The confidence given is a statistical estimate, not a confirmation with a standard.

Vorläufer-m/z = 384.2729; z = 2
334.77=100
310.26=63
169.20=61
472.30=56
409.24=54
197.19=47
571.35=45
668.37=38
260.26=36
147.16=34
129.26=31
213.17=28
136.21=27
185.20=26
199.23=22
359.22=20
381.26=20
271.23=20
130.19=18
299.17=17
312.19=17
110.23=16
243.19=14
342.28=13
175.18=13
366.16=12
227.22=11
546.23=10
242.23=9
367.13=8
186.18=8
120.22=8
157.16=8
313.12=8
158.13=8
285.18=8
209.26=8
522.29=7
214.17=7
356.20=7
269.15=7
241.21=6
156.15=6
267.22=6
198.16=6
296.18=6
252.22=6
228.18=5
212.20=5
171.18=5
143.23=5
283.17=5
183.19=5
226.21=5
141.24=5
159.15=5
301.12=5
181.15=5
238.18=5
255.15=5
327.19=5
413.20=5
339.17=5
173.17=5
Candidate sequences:
1. VPVLVIK (confident, 99%)
PTMs: none | Chemical formula: C38H70N8O8 | Calculated monoisotopic mass: 766.5317 Da | Mass error: -0.5 ppm | Explained intensity: 51% | Backbone bonds with an ion: 6 of 6 | Observed mass: 766.531 Da
Explained peaks:
m/z 334.77: y6^2
m/z 169.20: a2
m/z 472.30: y4
m/z 409.24: b4
m/z 197.19: b2
m/z 571.35: y5
m/z 668.37: y6
m/z 260.26: y2
m/z 147.16: y1
m/z 359.22: y3
m/z 381.26: a4
m/z 243.19: y2-17
m/z 342.28: y3-17
m/z 242.23: y2-18
m/z 296.18: b3

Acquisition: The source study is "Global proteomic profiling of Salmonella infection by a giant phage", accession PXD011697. organism=Salmonella phage SPN3US. Conditions of this sample: material: cells; medium: M9CA medium with glucose. The protein sample was treated with trypsin for digestion. Acquired on Orbitrap Fusion Lumos. The fragment scans are low resolution (about ±0.5 m/z).